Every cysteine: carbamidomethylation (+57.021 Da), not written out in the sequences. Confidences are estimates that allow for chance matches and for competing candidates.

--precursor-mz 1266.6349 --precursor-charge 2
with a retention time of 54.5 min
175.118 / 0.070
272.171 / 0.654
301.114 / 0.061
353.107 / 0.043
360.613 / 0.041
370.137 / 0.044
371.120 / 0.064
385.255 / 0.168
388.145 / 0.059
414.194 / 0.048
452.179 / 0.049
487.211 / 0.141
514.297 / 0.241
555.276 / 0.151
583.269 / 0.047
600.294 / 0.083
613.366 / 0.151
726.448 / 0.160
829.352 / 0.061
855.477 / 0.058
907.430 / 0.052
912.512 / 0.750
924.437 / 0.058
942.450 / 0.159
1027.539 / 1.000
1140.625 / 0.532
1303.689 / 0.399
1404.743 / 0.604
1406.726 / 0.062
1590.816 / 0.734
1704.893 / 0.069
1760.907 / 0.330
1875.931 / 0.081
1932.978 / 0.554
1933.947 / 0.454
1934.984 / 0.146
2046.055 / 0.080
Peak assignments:
- y1, 175.12
- y2, 272.17
- NGE internal, 301.11
- y3, 385.26
- SNGE internal, 388.15
- NGEI internal, 414.19
- b5, 487.21
- y4, 514.30
- b6-NH3, 583.27
- b6, 600.29
- y5, 613.37
- y6, 726.45
- y8, 912.51
- b10-H2O, 924.44
- b10, 942.45
- y9, 1027.54
- y10, 1140.63
- y11, 1303.69
- y12, 1404.74
- y13, 1590.82
- y15, 1760.91
- y16, 1875.93
- y17, 1932.98
- y18, 2046.06
Assignment: VSNGEIGDGLWTYIN[Deamidated]GELVEIPR
Confidence: secure
PTMs: deamidation on N15 | Elemental formula: C113H174N28O38 | Calculated monoisotopic mass: 2531.2544 Da | Mass error: +0.3 ppm | Explained intensity: 85% | Backbone bonds with an ion: 16 of 22 | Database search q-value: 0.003 | From protein: Uncharacterized protein (NEZAVI_LOCUS6971, A0A9P0H836) | Position in protein: 169-191 | Species: Nezara viridula

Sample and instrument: Biological source: Nezara viridula. Recorded for this sample: material: salivary glands; sex and stage: mature female; extract: soluble protein extract, trypsin digest. The protein sample was treated with trypsin for digestion. The data come from Q Exactive Plus.